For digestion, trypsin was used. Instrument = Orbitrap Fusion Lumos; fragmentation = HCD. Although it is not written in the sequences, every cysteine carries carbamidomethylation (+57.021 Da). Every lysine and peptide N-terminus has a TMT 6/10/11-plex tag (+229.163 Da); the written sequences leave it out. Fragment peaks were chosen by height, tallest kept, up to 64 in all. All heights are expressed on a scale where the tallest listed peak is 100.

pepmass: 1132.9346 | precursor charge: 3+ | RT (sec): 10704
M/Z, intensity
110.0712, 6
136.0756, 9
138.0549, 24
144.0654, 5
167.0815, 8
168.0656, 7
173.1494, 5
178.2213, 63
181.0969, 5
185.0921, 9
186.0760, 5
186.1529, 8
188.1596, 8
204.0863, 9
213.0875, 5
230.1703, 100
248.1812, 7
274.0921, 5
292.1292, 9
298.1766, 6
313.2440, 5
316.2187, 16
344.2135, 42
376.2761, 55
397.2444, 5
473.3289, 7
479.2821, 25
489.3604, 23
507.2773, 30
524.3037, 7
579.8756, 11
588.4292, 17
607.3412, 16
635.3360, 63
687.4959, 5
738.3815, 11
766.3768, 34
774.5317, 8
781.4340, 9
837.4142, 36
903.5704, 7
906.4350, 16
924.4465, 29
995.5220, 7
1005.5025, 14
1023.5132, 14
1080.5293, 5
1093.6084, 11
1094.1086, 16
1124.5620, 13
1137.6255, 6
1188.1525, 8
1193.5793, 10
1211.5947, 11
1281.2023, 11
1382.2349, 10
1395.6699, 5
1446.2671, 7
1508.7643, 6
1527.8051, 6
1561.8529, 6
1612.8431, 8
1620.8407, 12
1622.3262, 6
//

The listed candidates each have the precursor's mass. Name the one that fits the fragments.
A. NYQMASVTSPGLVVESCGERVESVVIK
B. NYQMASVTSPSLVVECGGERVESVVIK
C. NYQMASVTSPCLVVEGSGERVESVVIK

B: NYQMASVTSPSLVVECGGERVESVVIK. b and y ion matches: 17 for A, 21 for B and 17 for C.

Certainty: 99%
Labelled peaks: 136.0756 Imm-Y | 167.0815 internal-SP-H2O | 185.0921 internal-SP | 230.1703 cleaved tag | 292.1292 internal-YQ | 298.1766 internal-PSL | 316.2187 a1 | 344.2135 b1 | 376.2761 y1 | 397.2444 internal-PSLV | 479.2821 a2 | 489.3604 y2 | 507.2773 b2 | 579.8756 y8²⁺ | 588.4292 y3 | 607.3412 a3 | 635.3360 b3 | 687.4959 y4 | 738.3815 a4 | 766.3768 b4 | 774.5317 y5 | 781.4340 y12²⁺ | 837.4142 b5 | 903.5704 y6 | 906.4350 b6-H2O | 924.4465 b6 | 995.5220 a7 | 1005.5025 b7-H2O | 1023.5132 b7 | 1093.6084 y18²⁺ | 1094.1086 y18²⁺+i | 1124.5620 b8 | 1193.5793 b9-H2O | 1211.5947 b9 | 1395.6699 b11 | 1508.7643 b12 | 1561.8529 y12